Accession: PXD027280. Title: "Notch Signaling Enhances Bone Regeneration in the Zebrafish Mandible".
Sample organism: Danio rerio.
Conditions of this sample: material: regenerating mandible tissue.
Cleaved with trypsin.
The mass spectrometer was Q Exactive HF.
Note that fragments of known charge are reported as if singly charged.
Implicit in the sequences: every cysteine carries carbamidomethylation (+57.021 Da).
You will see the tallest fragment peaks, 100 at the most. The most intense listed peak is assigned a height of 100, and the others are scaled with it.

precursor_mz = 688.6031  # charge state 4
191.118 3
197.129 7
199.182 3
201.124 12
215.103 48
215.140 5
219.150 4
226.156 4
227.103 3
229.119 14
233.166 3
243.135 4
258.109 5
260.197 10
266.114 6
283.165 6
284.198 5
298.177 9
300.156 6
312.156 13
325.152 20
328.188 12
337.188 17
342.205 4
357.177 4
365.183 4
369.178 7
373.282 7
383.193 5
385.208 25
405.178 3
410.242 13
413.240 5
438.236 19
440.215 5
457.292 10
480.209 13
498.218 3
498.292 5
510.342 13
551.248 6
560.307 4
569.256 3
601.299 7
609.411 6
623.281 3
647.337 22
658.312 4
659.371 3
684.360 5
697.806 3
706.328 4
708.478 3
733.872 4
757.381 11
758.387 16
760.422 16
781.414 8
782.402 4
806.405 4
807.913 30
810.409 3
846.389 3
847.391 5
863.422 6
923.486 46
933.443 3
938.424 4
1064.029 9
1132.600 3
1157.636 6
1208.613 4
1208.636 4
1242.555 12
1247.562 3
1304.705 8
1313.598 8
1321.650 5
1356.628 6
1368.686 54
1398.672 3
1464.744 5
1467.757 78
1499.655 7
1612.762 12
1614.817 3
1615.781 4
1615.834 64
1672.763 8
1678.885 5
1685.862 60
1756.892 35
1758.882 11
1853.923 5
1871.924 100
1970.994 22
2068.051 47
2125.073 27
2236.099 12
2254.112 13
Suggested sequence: DVLGIEGPVDAAFVCED[-18.0106]HHVVHIIK (likely, 70%) or DVLGIEGPVDAAFVCE[-18.0106]DHHVVHIIK (unlikely, 20%)
Protein match: Hemopexin (hpx, Q6PHG2) | Protein's organism: Danio rerio | Precursor neutral mass: 2750.383 Da
Matched peaks (best match):
  197.129 PV internal
  215.103 b2
  215.140 IE-CO internal
  243.135 IE internal
  258.109 DAA internal
  260.197 y2
  284.198 LGI internal
  300.156 GIE internal
  312.156 PVD internal
  328.188 b3
  357.177 GIEG internal
  369.178 GPVD internal
  373.282 y3
  383.193 EGPV internal
  385.208 b4
  405.178 DAAF internal
  413.240 LGIE internal
  498.292 b5
  510.342 y4
  601.299 PVDAAF internal
  609.411 y5
  684.360 b7
  708.478 y6
  781.414 b8
  807.913 y13 2+
  1368.686 y11
  1467.757 y12
  1614.817 y13
  1685.862 y14
  1756.892 y15
  1853.923 y16-H2O
  1871.924 y16
  1970.994 y17
  2068.051 y18
  2125.073 y19
  2236.099 y20-H2O
  2254.112 y20